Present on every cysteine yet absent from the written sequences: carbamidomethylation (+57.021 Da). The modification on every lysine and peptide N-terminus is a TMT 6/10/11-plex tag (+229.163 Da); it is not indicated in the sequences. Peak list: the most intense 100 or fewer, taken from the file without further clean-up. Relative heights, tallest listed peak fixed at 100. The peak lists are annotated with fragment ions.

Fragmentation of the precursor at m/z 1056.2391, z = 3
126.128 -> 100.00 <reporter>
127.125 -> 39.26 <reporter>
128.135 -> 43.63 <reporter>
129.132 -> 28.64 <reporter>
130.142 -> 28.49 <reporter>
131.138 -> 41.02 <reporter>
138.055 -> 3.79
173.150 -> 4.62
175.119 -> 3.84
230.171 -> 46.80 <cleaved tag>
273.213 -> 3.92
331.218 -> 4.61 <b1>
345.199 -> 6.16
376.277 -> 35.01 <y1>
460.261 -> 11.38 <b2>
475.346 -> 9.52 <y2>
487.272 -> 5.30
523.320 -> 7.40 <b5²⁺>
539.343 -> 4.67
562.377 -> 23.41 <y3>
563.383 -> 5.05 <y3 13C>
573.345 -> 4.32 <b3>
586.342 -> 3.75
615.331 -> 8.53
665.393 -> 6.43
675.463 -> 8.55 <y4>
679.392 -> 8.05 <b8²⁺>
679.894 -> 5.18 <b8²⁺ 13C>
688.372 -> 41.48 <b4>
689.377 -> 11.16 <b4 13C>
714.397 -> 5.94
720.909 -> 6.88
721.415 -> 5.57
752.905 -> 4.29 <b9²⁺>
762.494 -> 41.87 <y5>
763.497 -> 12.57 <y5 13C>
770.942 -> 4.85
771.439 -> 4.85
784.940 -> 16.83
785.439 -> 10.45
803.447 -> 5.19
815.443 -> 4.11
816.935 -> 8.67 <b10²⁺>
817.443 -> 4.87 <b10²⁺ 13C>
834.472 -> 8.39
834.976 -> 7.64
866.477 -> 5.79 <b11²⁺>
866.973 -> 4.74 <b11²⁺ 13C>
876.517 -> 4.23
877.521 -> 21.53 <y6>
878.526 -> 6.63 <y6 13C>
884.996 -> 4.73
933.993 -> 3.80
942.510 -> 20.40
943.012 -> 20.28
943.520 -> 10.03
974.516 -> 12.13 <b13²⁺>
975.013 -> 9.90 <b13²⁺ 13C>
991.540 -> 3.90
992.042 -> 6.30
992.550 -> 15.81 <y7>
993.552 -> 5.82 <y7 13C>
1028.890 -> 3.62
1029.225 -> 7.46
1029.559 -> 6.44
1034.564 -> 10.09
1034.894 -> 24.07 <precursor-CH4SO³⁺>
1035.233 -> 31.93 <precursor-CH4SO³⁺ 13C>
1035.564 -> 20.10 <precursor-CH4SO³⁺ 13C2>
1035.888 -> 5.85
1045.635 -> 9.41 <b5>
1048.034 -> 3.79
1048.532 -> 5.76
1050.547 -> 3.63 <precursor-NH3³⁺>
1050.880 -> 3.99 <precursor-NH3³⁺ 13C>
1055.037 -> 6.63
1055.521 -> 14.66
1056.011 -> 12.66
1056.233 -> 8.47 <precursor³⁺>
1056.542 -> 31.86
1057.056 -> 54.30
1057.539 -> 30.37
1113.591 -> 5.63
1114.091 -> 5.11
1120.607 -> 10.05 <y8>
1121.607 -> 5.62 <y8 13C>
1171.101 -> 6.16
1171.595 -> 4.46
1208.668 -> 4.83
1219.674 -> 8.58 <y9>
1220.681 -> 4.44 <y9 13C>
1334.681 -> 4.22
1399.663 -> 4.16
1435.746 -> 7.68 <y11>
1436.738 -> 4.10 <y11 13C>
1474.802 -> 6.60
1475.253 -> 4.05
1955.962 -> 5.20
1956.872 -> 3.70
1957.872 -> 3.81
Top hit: TEIDKPSQM(+15.99)QVTDVQDN(+0.98)SISVK - 90%
Modifications: oxidation on M9 and deamidation on N17 | Precursor error: +8.6 ppm | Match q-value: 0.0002 | Protein match: Fibronectin (FN1, P02751) | Position in protein: 1631-1652 | Stretches of unproven order: P6-Q8, T12-D13

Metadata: Origin (species): Homo sapiens. Recorded for this sample: run type: fraction series; material: synovial tissue; mixed groups: rheumatoid arthritis pools and osteoarthritis pools; extract: high pH reversed-phase peptide fraction. Enzyme used for proteolysis: trypsin. Mass spectrometer: Q Exactive. Fragmentation method: HCD.